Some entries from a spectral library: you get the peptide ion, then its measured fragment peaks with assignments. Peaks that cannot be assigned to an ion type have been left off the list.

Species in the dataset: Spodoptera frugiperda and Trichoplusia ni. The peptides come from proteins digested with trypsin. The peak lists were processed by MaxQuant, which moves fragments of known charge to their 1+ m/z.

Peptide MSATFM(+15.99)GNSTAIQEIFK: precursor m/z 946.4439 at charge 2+
120.081[76] (F immonium)
129.102[52] (y1-18)
130.086[33] (y1-17)
147.113[71] (y1)
219.080[42] (b2)
272.106[62] (b3-18)
294.181[100] (y2)
371.194[75] (int. IQE)
373.154[49] (b4-18)
407.270[32] (y3)
536.309[38] (y4)
664.367[51] (y5)
777.451[34] (y6)
1036.568[31] (y9)
1207.633[64] (y11)
1290.672[34] (y12-64)
Match confidence: 90%

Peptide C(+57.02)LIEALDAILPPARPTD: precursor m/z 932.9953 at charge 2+
227.176[15] (int. LI)
243.133[7] (int. IE)
246.127[24] (a2)
274.122[26] (b2)
314.171[7] (int. IEA)
387.206[13] (b3)
422.252[9] (int. PPAR)
587.284[7] (b5)
736.364[8] (y7-17)
753.388[100] (y7)
866.474[27] (y8)
886.432[7] (b8)
979.555[14] (y9)
1050.593[18] (y10)
1165.626[19] (y11)
1278.704[13] (y12)
1349.742[9] (y13)
1478.787[8] (y14)
Match confidence: 99%

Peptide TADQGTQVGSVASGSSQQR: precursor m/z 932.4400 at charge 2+
145.097[7] (a2)
173.092[10] (b2)
175.119[15] (y1)
244.093[10] (int. DQ)
269.125[6] (int. QGT-18)
287.133[6] (int. QGT)
288.118[9] (b3)
303.178[4] (y2)
398.166[5] (b4-18)
416.179[5] (b4)
455.184[5] (b5-18)
518.270[6] (y4)
556.234[7] (b6-18)
662.321[14] (y6)
684.297[10] (b7-18)
749.353[26] (y7)
783.358[6] (b8-18)
820.390[41] (y8)
919.460[15] (y9)
1006.491[16] (y10)
1045.496[8] (y11-18)
1063.512[100] (y11)
1162.582[38] (y12)
1273.617[8] (y13-17)
1290.644[15] (y13)
1391.683[8] (y14)
1448.711[15] (y15)
Match confidence: 99%